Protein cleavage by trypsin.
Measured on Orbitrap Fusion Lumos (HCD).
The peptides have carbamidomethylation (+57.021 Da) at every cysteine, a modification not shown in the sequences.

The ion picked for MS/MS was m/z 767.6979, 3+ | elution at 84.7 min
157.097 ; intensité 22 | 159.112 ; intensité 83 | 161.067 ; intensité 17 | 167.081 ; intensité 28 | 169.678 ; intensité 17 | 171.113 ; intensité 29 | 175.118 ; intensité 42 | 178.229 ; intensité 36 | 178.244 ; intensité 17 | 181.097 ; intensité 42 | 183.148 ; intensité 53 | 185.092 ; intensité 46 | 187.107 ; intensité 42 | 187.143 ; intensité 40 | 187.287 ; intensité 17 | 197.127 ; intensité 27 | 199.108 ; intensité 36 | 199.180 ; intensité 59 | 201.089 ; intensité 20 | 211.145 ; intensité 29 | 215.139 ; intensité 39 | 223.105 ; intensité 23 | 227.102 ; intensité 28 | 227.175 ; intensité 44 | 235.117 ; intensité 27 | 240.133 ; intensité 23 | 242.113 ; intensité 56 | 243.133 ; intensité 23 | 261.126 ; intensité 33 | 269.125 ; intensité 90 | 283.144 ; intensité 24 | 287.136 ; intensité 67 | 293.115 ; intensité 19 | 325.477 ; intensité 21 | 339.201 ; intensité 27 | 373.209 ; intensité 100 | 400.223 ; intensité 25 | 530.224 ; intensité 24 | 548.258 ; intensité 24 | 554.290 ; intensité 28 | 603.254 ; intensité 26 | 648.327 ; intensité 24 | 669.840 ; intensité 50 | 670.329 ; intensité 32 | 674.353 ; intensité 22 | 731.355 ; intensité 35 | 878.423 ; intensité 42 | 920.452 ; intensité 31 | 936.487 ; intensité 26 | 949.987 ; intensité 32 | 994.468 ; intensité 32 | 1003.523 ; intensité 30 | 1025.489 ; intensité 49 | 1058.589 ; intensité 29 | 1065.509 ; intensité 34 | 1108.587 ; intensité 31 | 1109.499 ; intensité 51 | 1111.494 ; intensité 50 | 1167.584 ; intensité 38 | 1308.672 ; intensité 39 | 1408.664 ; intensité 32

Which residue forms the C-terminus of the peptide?
Lysine, K.

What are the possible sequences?
AGS(ph)LKDPDVAELFFKDDPEK
Posterior probability: 0.99

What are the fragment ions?
187.107 y3++ | 269.125 b5++ | 373.209 y3 | 554.290 b6-H3PO4 | 603.254 y5 | 669.840 y11++ | 731.355 y6 | 878.423 y7 | 936.487 b10-H3PO4 | 1003.523 y17++ | 1025.489 y8 | 1065.509 b11-H3PO4

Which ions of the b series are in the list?
b5.

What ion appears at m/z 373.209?
The annotation at m/z 373.209 is y3, which stands for the last 3 residues (PEK), charge 1+.

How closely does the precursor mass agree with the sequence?
Expected m/z 767.6944; deviation +4.6 ppm.